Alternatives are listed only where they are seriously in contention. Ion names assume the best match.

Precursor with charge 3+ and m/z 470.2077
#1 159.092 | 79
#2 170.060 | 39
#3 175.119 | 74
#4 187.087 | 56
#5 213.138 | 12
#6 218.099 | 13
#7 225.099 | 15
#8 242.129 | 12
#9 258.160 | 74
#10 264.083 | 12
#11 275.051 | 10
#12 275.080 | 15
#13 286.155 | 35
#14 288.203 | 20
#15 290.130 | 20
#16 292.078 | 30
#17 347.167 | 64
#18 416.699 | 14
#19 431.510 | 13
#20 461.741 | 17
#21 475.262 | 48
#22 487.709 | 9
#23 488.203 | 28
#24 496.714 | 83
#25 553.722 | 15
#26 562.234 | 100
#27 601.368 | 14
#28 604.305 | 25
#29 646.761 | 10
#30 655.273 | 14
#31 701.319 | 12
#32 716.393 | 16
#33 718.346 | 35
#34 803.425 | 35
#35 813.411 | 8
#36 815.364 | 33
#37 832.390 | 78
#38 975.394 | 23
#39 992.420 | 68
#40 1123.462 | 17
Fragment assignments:
562.234	y9++
496.714	y8++
159.092	immonium W
832.390	y7
175.119	y1
258.160	a2
992.420	y8
347.167	y3
475.262	y4
286.155	b2
718.346	y6
815.364	y7-NH3
292.078	internal-MC(cam)
488.203	y8-NH3++
604.305	y5
975.394	y8-NH3
1123.462	y9
275.080	internal-C(cam)N
553.722	y9-NH3++
655.273	y10++
416.699	y7++
701.319	y6-NH3
264.083	internal-MC(cam)-CO
646.761	y10-NH3++
487.709	y8-H2O++
Best hit: VWMC(cam)NNEKGDR (confidence 99%)
Mods: carbamidomethylation on C4
Molecular formula: C57H89N19O19S2
Error: -0.8 ppm
Cleavages seen: 9 of 10
Observed mass: 1407.601 Da

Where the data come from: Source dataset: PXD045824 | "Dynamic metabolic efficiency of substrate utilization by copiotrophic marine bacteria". The study covers Alteromonas macleodii and Ruegeria pomeroyi DSS-3. Conditions of this sample: strain: DSS-3; material: cells; medium: acetate. Proteolytic enzyme: trypsin. MS/MS acquired on Orbitrap Fusion.